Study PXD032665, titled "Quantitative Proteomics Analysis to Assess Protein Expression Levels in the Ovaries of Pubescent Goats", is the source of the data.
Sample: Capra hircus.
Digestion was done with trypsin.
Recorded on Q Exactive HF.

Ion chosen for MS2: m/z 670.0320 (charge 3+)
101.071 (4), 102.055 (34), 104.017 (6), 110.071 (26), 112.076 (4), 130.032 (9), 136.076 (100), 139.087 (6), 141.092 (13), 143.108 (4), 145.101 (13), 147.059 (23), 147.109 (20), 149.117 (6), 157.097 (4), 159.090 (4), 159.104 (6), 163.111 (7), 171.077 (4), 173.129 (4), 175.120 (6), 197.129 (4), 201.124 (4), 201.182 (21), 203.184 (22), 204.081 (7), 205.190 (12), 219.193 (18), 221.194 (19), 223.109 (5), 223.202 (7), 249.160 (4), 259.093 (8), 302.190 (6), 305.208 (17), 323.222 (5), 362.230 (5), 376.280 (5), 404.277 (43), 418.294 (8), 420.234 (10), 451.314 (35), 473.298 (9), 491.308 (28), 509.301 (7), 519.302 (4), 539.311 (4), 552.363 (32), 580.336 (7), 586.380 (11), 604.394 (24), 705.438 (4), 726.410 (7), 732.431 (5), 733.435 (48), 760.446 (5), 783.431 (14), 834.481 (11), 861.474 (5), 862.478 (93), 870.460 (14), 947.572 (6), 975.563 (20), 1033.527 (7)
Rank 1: (+304.21)-VSLEEIYSGC(+71.04)TK(+304.21)
ID confidence: very likely, 90%
PTMs: an iTRAQ 8-plex tag on the N-terminus, propionamide on C10 and an iTRAQ 8-plex tag on K12; Mass error: -3.3 ppm; Bond coverage: 11 of 11; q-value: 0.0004; Observed mass: 2007.074 Da
Annotation: 451.31: y1; 552.36: y2; 726.41: y3; 783.43: y4; 870.46: y5; 1033.53: y6; 404.28: b1; 491.31: b2; 604.39: b3; 733.44: b4; 862.48: b5; 975.56: b6; 473.30: b2-H2O; 586.38: b3-H2O; 376.28: a1; 705.44: a4; 834.48: a5; 947.57: a6; 173.13: internal-SL-CO; 201.12: internal-SL; 259.09: internal-EE; 102.06: imm E; 136.08: imm Y